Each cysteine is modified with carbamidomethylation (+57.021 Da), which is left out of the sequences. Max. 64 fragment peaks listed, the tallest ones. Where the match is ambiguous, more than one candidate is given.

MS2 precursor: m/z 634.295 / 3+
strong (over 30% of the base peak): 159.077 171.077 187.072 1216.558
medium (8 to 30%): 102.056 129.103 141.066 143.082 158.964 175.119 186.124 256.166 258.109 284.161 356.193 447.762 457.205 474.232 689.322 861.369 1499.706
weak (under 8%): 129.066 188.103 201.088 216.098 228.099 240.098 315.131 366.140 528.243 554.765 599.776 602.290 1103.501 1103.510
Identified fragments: 175.12 -> y1; 474.23 -> y4; 602.29 -> y6; 689.32 -> y7; 861.37 -> y9; 1103.51 -> y12; 1216.56 -> y13; 1499.71 -> y16; 187.07 -> b2; 258.11 -> b3; 315.13 -> b4; 457.21 -> y4-NH3; 528.24 -> y5-NH3; 599.78 -> y13-H2O++; 240.10 -> b3-H2O; 159.08 -> a2; 129.07 -> int(AG); 143.08 -> int(P(ox)G-CO); 171.08 -> int(P(ox)G); 186.12 -> int(GK); 201.09 -> int(EA); 216.10 -> int(AGS); 228.10 -> int(P(ox)GG); 284.16 -> int(P(ox)GI); 356.19 -> int(P(ox)GGK); 102.06 -> Imm-E
Top hit: GEAGSP(ox)GIP(ox)GGKGDSGAP(ox)GER, 70%

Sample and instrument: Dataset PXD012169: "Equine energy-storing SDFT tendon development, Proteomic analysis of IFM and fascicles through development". Derived from Equus caballus. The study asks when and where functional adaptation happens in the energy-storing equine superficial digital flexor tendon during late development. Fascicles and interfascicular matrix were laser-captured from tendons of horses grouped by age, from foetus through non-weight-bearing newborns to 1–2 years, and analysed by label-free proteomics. Recorded for this sample: material: superficial digital flexor tendon interfascicular matrix; time: foetus (6-9 months gestation). Cleavage enzyme: trypsin. Measurements were performed with Q Exactive as the instrument.